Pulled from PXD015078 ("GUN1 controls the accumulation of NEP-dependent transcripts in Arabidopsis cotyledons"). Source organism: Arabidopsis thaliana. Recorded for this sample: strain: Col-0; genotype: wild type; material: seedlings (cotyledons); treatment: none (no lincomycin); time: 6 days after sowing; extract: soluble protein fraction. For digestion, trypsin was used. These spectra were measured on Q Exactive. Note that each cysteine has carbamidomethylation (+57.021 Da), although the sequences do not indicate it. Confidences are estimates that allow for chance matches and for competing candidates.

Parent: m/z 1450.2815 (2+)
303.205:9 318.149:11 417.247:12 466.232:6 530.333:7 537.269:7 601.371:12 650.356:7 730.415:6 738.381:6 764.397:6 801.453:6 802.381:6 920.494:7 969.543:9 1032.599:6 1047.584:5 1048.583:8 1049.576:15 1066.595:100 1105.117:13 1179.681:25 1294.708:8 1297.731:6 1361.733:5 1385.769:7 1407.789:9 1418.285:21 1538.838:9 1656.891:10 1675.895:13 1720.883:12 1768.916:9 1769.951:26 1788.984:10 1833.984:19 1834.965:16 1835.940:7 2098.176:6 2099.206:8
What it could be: {"GIM[Oxidation]LGADQPVILHMLDIPPAAEALNGVK": 0.99}
Modifications: oxidation on M3
Elemental formula: C129H215N33O38S2
Calculated mass: 2898.5347 Da
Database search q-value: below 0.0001
Precursor neutral mass: 2898.548 Da
Fragment assignments: 1066.595 [y11] | 1179.681 [y12] | 1418.285 [precursor-CH4SO 2+] | 1833.984 [b17] | 1675.895 [y16] | 1105.117 [y21-NH3 2+] | 601.371 [y6] | 1720.883 [b16] | 417.247 [y4] | 318.149 [b3] | 1656.891 [b16-CH4SO] | 1788.984 [y17] | 1538.838 [y15] | 303.205 [y3] | 1407.789 [y14] | 969.543 [y10] | 1048.583 [y11-H2O] | 1294.708 [y13] | 530.333 [y5] | 537.269 [internal PPAAEA] | 802.381 [b8] | 466.232 [internal PPAAE] | 738.381 [b14-NH3 2+] | 801.453 [y8] | 2098.176 [y20] | 730.415 [y7] | 1297.731 [b13-CH4SO] | 1361.733 [b13] | 1047.584 [b11-CH4SO]